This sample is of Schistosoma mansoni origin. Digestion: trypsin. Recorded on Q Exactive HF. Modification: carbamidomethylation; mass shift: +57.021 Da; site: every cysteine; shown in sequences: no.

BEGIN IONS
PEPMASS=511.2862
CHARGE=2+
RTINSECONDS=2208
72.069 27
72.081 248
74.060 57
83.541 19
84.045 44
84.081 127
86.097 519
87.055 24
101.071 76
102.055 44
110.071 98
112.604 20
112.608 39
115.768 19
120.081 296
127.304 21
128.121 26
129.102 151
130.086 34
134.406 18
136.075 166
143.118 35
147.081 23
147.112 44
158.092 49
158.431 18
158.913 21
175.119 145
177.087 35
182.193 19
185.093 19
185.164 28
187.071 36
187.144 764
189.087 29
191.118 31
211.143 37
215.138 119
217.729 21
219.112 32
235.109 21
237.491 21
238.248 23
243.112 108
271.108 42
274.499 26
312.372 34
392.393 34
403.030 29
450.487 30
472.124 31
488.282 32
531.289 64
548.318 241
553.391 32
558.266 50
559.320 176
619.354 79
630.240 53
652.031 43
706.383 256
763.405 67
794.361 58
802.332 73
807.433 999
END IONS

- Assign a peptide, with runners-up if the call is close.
  * TITSAPLYR (0.99)

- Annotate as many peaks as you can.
  y1 = 175.119 | y4 = 548.318 | y5 = 619.354 | y6 = 706.383 | y7 = 807.433 | b2 = 215.138 | y1-NH3 = 158.092 | y4-NH3 = 531.289 | a1 = 74.060 | a2 = 187.144 | int(TS) = 189.087 | int(PL) = 211.143 | Imm-L/I = 86.097 | Imm-Y = 136.075